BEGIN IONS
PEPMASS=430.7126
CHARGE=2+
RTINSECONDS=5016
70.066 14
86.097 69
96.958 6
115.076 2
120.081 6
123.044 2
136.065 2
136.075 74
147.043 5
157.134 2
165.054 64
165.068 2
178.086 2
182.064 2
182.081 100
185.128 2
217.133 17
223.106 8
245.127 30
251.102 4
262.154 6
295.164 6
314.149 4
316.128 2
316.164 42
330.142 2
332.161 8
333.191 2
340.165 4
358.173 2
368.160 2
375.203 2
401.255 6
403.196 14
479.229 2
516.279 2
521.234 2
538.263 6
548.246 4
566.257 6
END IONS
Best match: YSPFALY
Reliability: 0.75
Not ruled out: something else, 0.25
Neutral mass: 859.411 Da
Assigned peaks: {"182.081": "y1", "295.164": "y2", "251.102": "b2", "566.257": "b5", "330.142": "b3-H2O", "548.246": "b5-H2O", "223.106": "a2", "538.263": "a5", "157.134": "internal-AL-CO", "185.128": "internal-AL", "217.133": "internal-PF-CO", "245.127": "internal-PF", "314.149": "internal-SPF-H2O", "316.164": "internal-PFA", "332.161": "internal-SPF", "403.196": "internal-SPFA", "70.066": "P immonium", "86.097": "L/I immonium", "120.081": "F immonium", "136.075": "Y immonium"}

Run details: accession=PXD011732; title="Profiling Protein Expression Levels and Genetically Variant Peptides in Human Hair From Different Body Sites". The sample was taken from Homo sapiens. enzyme=trypsin. Instrument and fragmentation method: Q Exactive, HCD.